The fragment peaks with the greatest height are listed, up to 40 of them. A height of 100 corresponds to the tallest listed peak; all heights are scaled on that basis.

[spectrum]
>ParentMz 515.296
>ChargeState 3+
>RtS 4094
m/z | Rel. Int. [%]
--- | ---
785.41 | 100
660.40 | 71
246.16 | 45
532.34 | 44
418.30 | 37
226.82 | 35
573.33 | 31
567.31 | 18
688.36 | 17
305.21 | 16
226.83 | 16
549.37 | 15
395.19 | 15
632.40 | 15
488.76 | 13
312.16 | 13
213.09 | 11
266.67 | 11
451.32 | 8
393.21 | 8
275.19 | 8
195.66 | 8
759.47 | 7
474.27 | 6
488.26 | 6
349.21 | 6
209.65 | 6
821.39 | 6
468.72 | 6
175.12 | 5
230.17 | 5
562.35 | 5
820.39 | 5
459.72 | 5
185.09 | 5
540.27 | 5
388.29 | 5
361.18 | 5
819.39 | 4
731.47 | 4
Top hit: [TMTpro]-LNQVPDVIDAR
Probability correct: 99%
Modified residues: a TMTpro tag on the N-terminus | Molecular formula: C61[13C]7H115N17[15N]2O21 | Monoisotopic mass: 1542.8690 Da | Explained intensity: 68% | Precursor neutral mass: 1542.866 Da | Order taken from the database: none
Fragment assignments:
  175.12 y1
  185.09 int PD-CO
  213.09 int PD
  246.16 y2
  305.21 tag ion
  312.16 int VPD
  361.18 y3
  393.21 y7++
  418.30 b1
  474.27 y4
  532.34 b2
  540.27 int PDVID
  573.33 y5
  632.40 a3
  660.40 b3
  688.36 y6
  731.47 a4
  759.47 b4
  785.41 y7

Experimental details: The proteins were cleaved with trypsin. MS instrument: Orbitrap Fusion Lumos.